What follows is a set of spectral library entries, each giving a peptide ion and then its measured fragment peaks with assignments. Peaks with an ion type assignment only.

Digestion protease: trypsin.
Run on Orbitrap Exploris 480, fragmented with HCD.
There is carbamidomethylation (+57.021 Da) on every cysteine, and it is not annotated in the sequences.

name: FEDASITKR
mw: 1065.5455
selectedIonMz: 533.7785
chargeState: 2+
peakList:
  - {mz: 102.055, rel_int: 6, annotation: "immonium E"}
  - {mz: 120.081, rel_int: 92, annotation: "immonium F"}
  - {mz: 175.118, rel_int: 17, annotation: "y1"}
  - {mz: 249.123, rel_int: 61, annotation: "a2"}
  - {mz: 277.118, rel_int: 34, annotation: "b2"}
  - {mz: 392.144, rel_int: 20, annotation: "b3"}
  - {mz: 395.723, rel_int: 12, annotation: "y7 2+"}
  - {mz: 404.261, rel_int: 10, annotation: "y3"}
  - {mz: 451.239, rel_int: 6, annotation: "y8-H2O 2+"}
  - {mz: 460.243, rel_int: 5, annotation: "y8 2+"}
  - {mz: 517.345, rel_int: 11, annotation: "y4"}
  - {mz: 524.768, rel_int: 3, annotation: "parent-H2O 2+"}
  - {mz: 525.270, rel_int: 3, annotation: "parent-NH3 2+"}
  - {mz: 604.376, rel_int: 30, annotation: "y5"}
  - {mz: 675.416, rel_int: 30, annotation: "y6"}
  - {mz: 772.429, rel_int: 3, annotation: "y7-H2O"}
  - {mz: 773.415, rel_int: 6, annotation: "y7-NH3"}
  - {mz: 790.441, rel_int: 100, annotation: "y7"}
  - {mz: 901.473, rel_int: 5, annotation: "y8-H2O"}
  - {mz: 919.481, rel_int: 29, annotation: "y8"}
How sure: secure, 99%

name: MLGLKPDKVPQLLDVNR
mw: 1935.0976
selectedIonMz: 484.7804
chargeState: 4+
peakList:
  - {mz: 101.071, rel_int: 7, annotation: "immonium Q"}
  - {mz: 104.053, rel_int: 77, annotation: "immonium M"}
  - {mz: 175.118, rel_int: 11, annotation: "y1"}
  - {mz: 217.136, rel_int: 100, annotation: "a2"}
  - {mz: 245.131, rel_int: 18, annotation: "b2"}
  - {mz: 289.162, rel_int: 8, annotation: "y2"}
  - {mz: 339.202, rel_int: 6, annotation: "internal PQL"}
  - {mz: 341.181, rel_int: 13, annotation: "internal KPD"}
  - {mz: 388.230, rel_int: 25, annotation: "y3"}
  - {mz: 440.249, rel_int: 22, annotation: "internal PDKV"}
  - {mz: 477.771, rel_int: 12, annotation: "y8 2+"}
  - {mz: 503.256, rel_int: 77, annotation: "y4"}
  - {mz: 616.340, rel_int: 53, annotation: "y5"}
  - {mz: 697.391, rel_int: 10, annotation: "y12 2+"}
  - {mz: 729.425, rel_int: 31, annotation: "y6"}
  - {mz: 857.482, rel_int: 5, annotation: "y7"}
  - {mz: 954.535, rel_int: 36, annotation: "y8"}
How sure: secure, 99%

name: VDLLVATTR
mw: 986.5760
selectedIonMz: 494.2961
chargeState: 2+
peakList:
  - {mz: 175.119, rel_int: 30, annotation: "y1"}
  - {mz: 187.108, rel_int: 15, annotation: "a2"}
  - {mz: 215.103, rel_int: 29, annotation: "b2"}
  - {mz: 322.189, rel_int: 9, annotation: "y6-NH3 2+"}
  - {mz: 328.186, rel_int: 40, annotation: "b3"}
  - {mz: 342.203, rel_int: 8, annotation: "internal DLL"}
  - {mz: 377.214, rel_int: 10, annotation: "y3"}
  - {mz: 441.274, rel_int: 9, annotation: "b4"}
  - {mz: 448.252, rel_int: 52, annotation: "y4"}
  - {mz: 547.320, rel_int: 100, annotation: "y5"}
  - {mz: 660.404, rel_int: 53, annotation: "y6"}
  - {mz: 773.487, rel_int: 31, annotation: "y7"}
  - {mz: 888.516, rel_int: 29, annotation: "y8"}
How sure: secure, 99%